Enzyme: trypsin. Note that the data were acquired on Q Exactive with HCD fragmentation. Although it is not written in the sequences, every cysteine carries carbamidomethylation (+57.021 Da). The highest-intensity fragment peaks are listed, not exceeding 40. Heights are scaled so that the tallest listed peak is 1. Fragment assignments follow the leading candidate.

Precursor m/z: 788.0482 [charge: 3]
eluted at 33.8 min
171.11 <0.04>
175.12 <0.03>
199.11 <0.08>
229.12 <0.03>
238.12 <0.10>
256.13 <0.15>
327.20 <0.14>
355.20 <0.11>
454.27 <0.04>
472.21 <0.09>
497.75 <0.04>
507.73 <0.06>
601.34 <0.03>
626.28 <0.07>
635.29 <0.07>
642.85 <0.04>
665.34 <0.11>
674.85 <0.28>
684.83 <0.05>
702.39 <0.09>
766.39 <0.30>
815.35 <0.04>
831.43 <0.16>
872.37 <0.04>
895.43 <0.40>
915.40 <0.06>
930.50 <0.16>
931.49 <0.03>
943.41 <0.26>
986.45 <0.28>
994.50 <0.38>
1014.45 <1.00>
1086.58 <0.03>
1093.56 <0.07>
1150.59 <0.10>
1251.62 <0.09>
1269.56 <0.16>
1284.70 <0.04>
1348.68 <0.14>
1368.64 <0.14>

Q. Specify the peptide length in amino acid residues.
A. Residues: 21.

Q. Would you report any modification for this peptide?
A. Yes. Present: oxidation on M19 and a diglycine remnant of ubiquitin on K20.

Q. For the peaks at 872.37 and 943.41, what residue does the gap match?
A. For a gap of 71.04, the match is alanine (A), with residue mass 71.04.

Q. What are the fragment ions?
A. 171.11 int(PT-CO); 175.12 y1; 199.11 int(PT); 229.12 int(VE); 238.12 int(PTG-H2O); 256.13 int(PTG); 355.20 int(PTGV); 454.27 int(PTGVV); 472.21 b9++; 497.75 y7++; 507.73 b10++; 601.34 y4-CH4SO; 626.28 b13-H2O++; 635.29 b13++; 642.85 y11-CH4SO++; 665.34 y4; 674.85 y11++; 684.83 b14++; 702.39 y5-CH4SO; 766.39 y5; 815.35 b7; 831.43 y6-CH4SO; 872.37 b8; 895.43 y6; 930.50 y7-CH4SO; 943.41 b9; 986.45 a10; 994.50 y7; 1014.45 b10; 1086.58 y9-CH4SO; 1093.56 y8; 1150.59 y9; 1251.62 y10; 1269.56 b13; 1284.70 y11-CH4SO; 1348.68 y11; 1368.64 b14

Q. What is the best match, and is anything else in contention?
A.
1) GVRDEEEGAAPTGVVETTM[+15.9949]K[+114.0429]R (0.99)

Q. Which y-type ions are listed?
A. y1, y4, y5, y6, y7, y8, y9, y10 and y11.

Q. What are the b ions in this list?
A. b7, b8, b9, b10, b13 and b14.

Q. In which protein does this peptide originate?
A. RIKEN cDNA 9930111J21 gene 1 (9930111J21Rik1, Q5SVP0), residues 503 to 523 (not unique: other genes encoding it, 4).